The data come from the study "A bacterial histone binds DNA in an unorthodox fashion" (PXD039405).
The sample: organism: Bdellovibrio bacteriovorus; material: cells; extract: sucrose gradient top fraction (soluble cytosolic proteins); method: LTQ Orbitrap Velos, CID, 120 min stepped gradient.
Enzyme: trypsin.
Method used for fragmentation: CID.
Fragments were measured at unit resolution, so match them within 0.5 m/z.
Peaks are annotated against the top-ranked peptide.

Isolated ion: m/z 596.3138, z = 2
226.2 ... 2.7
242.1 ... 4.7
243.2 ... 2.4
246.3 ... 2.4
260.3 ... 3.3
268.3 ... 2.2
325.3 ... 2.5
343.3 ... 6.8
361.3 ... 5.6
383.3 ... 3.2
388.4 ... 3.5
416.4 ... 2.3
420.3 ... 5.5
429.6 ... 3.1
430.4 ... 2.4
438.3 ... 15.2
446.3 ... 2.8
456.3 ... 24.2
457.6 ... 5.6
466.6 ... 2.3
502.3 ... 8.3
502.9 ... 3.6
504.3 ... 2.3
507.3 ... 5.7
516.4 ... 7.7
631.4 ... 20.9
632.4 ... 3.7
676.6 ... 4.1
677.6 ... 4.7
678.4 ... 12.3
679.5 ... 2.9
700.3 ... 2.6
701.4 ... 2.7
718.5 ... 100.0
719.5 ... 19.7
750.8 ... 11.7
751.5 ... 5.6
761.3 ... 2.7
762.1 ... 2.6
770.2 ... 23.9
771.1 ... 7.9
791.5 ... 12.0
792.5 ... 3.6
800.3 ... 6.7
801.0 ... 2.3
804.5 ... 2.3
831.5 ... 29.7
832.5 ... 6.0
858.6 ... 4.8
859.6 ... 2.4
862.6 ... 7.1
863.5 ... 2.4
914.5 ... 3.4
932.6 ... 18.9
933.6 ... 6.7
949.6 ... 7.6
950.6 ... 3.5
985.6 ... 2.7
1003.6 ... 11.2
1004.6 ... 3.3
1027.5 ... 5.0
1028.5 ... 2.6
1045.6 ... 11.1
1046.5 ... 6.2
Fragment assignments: y3 = 388.4; y4 = 516.4; y5 = 631.4; y6 = 718.5; y7 = 831.5; y8 = 932.6; y9 = 1003.6; y9^2 = 502.3; b4 = 361.3; b8 = 804.5; b10 = 1045.6; y6-H2O = 700.3; y6-NH3 = 701.4; y9-H2O = 985.6; b3-H2O = 242.1; b4-H2O = 343.3; b5-H2O = 456.3; b10-H2O = 1027.5; a5 = 446.3; y5 iso1 = 632.4; y6 iso1 = 719.5; y7 iso1 = 832.5; y8 iso1 = 933.6; y9 iso1 = 1004.6; b10 iso1 = 1046.5
Rank 1: STATLSDQQIK, probability 99%
Modifications: none
Formula: C49H86N14O20
Precursor mass error: -1.0 ppm
Matched intensity: 61%
Cleavages seen: 8 of 10
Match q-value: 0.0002
Species: Bdellovibrio bacteriovorus
Measured neutral mass: 1190.613 Da
Stretches of unproven order: S1-T2, Q9-I10